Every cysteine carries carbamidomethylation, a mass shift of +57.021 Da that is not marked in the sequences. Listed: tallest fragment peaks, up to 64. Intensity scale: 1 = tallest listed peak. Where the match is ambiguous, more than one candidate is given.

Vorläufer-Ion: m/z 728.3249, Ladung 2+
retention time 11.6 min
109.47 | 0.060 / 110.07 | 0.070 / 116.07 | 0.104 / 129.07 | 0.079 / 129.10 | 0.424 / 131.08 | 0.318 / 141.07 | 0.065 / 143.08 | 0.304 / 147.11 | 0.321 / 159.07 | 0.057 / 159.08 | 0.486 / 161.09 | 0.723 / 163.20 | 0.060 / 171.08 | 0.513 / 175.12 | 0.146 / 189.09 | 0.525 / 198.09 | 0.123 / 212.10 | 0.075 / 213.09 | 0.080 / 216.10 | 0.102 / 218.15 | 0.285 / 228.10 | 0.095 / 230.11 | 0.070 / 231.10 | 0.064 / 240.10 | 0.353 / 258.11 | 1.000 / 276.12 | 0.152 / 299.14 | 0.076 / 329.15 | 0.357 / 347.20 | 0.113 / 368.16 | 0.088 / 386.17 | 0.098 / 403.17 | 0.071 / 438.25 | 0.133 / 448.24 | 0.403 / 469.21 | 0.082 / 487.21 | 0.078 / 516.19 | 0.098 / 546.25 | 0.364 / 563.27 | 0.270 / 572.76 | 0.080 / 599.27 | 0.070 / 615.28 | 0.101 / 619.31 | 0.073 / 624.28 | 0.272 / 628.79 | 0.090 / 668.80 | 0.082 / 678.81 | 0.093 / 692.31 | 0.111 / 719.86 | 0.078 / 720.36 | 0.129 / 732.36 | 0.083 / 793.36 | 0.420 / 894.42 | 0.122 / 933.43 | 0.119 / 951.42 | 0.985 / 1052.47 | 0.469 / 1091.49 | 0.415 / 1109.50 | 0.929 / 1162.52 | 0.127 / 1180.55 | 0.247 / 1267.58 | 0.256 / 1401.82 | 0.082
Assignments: 129.07 = int AG | 129.10 = y1-H2O | 131.08 = int SA-CO | 141.07 = int SA-H2O | 147.11 = y1 | 159.08 = int SA | 161.09 = a2 | 171.08 = b2-H2O | 189.09 = b2 | 198.09 = int SAG-H2O | 212.10 = int AGT-H2O | 213.09 = int TE-H2O | 216.10 = int SAG | 218.15 = y2 | 230.11 = int AGT | 231.10 = int TE | 258.11 = b3-H2O | 276.12 = b3 | 329.15 = b4-H2O | 347.20 = y3 | 386.17 = b5-H2O | 448.24 = y4 | 487.21 = b6-H2O | 546.25 = y5-NH3 | 563.27 = y5 | 668.80 = y14-H2O^2 | 692.31 = y6 | 793.36 = y7 | 894.42 = y8 | 933.43 = y9-H2O | 951.42 = y9 | 1052.47 = y10 | 1091.49 = y11-H2O | 1109.50 = y11 | 1162.52 = y12-H2O | 1180.55 = y12 | 1267.58 = y13
Suggested sequence: TSSAGTGTTEDTEAK
Match confidence: firm
Other contenders: none
Calculated monoisotopic mass: 1454.6373 Da
Precursor mass error: -1.4 ppm
Matched intensity: 79%
Backbone bonds with an ion: 13 of 14
Source protein: SAP domain-containing ribonucleoprotein (SARNP, P82979)
Species: Homo sapiens
Precursor neutral mass: 1454.635 Da
Stretches of unproven order: T1-S2

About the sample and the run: Derived from Homo sapiens. The sample: run type: fraction series; strain: MHCC97H; material: cells; health: hepatocellular carcinoma; method: Q Exactive, data-dependent LC-MS/MS. Dissociation method: HCD.